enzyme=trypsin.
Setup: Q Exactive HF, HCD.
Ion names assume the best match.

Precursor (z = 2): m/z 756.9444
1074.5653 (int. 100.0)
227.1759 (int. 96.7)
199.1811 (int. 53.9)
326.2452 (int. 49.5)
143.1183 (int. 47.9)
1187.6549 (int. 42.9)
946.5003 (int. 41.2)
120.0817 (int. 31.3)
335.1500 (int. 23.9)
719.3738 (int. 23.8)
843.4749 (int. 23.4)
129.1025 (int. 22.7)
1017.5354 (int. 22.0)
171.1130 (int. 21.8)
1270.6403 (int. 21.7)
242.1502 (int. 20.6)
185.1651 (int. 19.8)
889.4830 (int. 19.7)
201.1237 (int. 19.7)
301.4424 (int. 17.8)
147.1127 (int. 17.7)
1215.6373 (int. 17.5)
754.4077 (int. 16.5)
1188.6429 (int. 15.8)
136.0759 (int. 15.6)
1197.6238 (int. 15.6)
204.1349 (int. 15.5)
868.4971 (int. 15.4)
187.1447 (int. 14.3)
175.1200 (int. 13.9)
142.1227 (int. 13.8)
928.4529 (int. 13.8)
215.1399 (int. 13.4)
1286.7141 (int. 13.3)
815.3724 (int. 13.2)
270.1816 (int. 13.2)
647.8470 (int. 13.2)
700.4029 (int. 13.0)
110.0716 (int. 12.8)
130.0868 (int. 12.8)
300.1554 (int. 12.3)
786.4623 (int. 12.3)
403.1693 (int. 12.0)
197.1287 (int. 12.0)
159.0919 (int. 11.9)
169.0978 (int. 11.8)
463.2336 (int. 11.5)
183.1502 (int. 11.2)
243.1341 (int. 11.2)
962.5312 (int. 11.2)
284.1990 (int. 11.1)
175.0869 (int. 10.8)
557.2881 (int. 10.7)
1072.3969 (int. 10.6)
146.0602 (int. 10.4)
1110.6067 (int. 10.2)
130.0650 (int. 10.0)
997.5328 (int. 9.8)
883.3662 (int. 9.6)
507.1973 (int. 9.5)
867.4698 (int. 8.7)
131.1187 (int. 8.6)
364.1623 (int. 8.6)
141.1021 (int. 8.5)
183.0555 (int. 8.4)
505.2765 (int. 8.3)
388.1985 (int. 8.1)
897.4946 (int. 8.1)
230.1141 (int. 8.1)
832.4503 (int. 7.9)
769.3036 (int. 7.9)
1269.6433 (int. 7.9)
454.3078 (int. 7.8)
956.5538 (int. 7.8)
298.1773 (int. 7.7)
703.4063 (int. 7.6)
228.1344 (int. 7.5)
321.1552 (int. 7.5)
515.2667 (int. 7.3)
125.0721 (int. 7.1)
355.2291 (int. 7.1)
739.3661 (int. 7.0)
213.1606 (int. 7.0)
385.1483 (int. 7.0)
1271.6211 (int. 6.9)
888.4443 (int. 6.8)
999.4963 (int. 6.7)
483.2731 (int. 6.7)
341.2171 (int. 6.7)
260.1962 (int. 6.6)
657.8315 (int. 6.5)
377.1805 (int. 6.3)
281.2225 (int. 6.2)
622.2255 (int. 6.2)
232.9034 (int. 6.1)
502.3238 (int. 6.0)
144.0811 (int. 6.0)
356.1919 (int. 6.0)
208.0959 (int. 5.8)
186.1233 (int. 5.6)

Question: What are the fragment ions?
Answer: y1 (147.1127), y2 (260.1962), y4 (502.3238), y6 (719.3738), y7 (832.4503), y8 (889.4830), y9 (946.5003), y10 (1017.5354), y11 (1074.5653), y12 (1187.6549), y13 (1286.7141), y14++ (700.4029), b2 (227.1759), b3 (326.2452), y1-H2O (129.1025), y1-NH3 (130.0868), a2 (199.1811), GGL internal (228.1344), IGA internal (242.1502), VIG internal (270.1816), VIGA internal (341.2171)

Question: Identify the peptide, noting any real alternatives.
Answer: ILVIGAGGLGC(+57.02)ELLK
Posterior probability: 99%

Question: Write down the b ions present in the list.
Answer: b2 and b3.